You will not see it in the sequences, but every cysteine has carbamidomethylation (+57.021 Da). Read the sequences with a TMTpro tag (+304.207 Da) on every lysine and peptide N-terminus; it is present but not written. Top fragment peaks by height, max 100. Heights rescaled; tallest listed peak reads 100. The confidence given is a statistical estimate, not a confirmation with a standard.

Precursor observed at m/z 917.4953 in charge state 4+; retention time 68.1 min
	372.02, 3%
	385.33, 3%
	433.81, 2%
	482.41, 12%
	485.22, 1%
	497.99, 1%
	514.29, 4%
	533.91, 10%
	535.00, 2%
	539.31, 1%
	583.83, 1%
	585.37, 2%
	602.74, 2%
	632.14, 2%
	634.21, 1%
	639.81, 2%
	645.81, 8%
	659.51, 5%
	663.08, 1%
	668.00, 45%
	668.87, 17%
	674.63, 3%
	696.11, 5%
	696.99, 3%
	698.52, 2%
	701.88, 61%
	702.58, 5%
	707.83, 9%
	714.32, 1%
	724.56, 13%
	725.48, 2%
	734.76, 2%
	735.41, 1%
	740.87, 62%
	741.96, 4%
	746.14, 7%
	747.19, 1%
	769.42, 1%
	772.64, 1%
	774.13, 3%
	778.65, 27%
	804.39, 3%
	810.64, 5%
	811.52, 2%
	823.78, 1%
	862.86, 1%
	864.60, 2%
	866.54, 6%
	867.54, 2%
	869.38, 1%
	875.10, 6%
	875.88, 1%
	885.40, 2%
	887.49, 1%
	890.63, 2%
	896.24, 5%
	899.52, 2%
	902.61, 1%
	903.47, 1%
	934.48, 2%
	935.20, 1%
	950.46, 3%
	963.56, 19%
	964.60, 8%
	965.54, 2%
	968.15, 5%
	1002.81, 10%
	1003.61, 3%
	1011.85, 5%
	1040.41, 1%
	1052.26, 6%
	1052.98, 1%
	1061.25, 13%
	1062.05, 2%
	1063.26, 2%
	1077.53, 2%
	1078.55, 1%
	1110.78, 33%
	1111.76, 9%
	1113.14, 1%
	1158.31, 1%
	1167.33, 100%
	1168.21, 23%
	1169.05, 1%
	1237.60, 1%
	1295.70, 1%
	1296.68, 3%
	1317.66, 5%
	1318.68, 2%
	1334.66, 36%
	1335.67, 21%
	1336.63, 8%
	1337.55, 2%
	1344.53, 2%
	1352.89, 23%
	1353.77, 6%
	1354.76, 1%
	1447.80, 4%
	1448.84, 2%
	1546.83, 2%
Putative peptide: ETVKPVEVEEGESVVLPCNPPPSAEPLR
Conf.: almost certain
Elemental formula: C149[13C]14H266N36[15N]4O52S | Calculated monoisotopic mass: 3665.9472 Da | Matched intensity: 53% | Bond coverage: 12 of 27 | Observed mass: 3665.952 Da | Stretches of unproven order: E1-K4, P5-V8, G11-E12, S13-V14, P17-C18, P21-A24, E25-R28
Matched peaks: 433.81 y(8)++; 482.41 y(9)++; 514.29 y(4); 533.91 b(4)++; 668.00 y(12)++; 724.56 y(13)++; 746.14 b(8)++; 774.13 y(14)++; 810.64 b(9)++; 866.54 y(8); 867.54 y(8) 13C; 875.10 b(10)++; 963.56 y(9); 964.60 y(9) 13C; 968.15 b(12)++; 1002.81 b(13)-H2O++; 1061.25 b(14)++; 1077.53 y(10); 1078.55 y(10) 13C; 1110.78 b(15)++; 1167.33 b(16)++; 1317.66 y(12)-NH3; 1318.68 y(12)-NH3 13C; 1334.66 y(12); 1335.67 y(12) 13C; 1352.89 b(19)++; 1447.80 y(13); 1448.84 y(13) 13C; 1546.83 y(14)

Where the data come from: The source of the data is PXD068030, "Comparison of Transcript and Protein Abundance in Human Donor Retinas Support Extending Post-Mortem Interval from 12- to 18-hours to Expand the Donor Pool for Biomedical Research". The sample derives from Homo sapiens. Recorded for this sample: material: retina (macular punch inferior to fovea); mixed in multiplex: post-mortem interval 12 h and 18 h, 7 donors; fraction: high pH fraction 21% acetonitrile. Proteins were subjected to digestion with trypsin. Peptides were fragmented with CID and the spectra were recorded on Orbitrap Eclipse. Low-resolution MS/MS; allow 0.5 m/z on fragment masses.